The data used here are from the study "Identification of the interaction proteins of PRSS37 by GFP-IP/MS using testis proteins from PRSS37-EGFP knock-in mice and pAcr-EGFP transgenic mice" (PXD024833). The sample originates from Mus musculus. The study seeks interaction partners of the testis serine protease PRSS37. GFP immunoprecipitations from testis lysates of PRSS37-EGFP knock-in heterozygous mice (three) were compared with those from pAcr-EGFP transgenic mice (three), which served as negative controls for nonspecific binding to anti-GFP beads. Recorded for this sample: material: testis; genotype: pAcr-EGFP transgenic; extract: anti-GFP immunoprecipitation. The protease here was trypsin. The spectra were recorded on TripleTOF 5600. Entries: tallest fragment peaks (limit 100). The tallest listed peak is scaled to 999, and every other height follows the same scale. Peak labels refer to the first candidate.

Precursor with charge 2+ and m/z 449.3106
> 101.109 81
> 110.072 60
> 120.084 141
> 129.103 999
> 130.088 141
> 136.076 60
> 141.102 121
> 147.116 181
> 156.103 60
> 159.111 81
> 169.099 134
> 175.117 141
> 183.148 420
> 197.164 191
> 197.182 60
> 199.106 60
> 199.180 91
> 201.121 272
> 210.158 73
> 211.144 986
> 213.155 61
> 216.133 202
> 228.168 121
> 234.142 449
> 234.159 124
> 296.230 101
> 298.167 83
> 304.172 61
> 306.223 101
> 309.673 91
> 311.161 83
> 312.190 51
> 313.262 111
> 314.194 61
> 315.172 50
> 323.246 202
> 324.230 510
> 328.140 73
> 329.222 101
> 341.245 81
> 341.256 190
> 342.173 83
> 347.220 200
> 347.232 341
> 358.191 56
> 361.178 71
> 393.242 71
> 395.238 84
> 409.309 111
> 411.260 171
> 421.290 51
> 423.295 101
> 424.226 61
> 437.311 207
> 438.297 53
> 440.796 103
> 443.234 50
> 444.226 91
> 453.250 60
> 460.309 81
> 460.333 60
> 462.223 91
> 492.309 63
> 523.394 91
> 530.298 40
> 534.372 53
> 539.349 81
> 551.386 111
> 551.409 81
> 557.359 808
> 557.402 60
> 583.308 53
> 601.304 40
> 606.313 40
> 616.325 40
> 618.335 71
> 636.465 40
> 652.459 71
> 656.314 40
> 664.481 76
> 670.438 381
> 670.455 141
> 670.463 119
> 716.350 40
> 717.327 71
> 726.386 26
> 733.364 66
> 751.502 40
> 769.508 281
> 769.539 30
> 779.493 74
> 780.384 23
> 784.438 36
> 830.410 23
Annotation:
234.142  y2 +SK
347.232  y3 +I
460.309  y4 +I
557.359  y5 +P
670.455  y6 +I
769.508  y7 +V
228.168  b2 +KV
341.256  b3 +I
438.297  b4 +P
551.386  b5 +I
664.481  b6 +I
751.502  b7 +S
130.088  y1-NH3
216.133  y2-H2O
329.222  y3-H2O
539.349  y5-H2O
210.158  b2-H2O
211.144  b2-NH3
323.246  b3-H2O
324.230  b3-NH3
534.372  b5-NH3
101.109  a1
313.262  a3
523.394  a5
440.796  precursor-NH3++
201.121  IS internal
423.295  VIPI internal
437.311  IPII internal
Candidates:
  KVIPIISK - secure, 99%
Modified residues: none; Chemical formula: C43H80N10O10; Theoretical neutral mass: 896.6059 Da; Precursor error: +0.8 ppm; Explained intensity: 47%; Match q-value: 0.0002; Protein's organism: Mus musculus; Order not shown by the fragments: none